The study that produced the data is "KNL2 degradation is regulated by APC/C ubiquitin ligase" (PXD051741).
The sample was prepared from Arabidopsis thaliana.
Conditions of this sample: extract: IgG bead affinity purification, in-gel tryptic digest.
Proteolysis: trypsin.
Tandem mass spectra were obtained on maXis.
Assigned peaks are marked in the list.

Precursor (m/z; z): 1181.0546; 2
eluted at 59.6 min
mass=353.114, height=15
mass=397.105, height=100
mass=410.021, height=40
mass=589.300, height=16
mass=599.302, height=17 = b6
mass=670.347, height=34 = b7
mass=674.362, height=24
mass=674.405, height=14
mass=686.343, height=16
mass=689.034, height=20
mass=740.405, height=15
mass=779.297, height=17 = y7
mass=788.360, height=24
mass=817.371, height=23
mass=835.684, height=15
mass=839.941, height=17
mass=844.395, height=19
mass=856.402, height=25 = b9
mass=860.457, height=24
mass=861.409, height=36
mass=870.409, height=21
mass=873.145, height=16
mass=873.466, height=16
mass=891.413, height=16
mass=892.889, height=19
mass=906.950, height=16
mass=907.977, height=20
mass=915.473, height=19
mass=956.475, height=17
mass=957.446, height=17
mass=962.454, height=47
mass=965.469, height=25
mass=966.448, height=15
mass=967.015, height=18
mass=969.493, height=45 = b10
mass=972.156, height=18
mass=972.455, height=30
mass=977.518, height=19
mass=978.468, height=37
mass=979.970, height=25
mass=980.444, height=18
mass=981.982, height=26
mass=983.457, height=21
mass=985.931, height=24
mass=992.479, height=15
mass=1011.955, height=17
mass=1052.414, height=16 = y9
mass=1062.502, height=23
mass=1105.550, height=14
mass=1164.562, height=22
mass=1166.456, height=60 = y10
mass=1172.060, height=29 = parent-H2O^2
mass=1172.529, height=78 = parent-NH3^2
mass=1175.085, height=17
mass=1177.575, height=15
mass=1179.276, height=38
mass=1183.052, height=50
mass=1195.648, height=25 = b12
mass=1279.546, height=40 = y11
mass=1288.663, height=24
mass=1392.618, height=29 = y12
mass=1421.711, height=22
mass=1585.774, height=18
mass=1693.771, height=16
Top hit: AVEELGAGEILLNC(+57.02)IDC(+57.02)DGQGK (confidence 90%)
Mods: carbamidomethylation on C14 and carbamidomethylation on C17; Formula: C97H161N27O37S2; Theoretical neutral mass: 2360.0988 Da; Matched intensity: 26%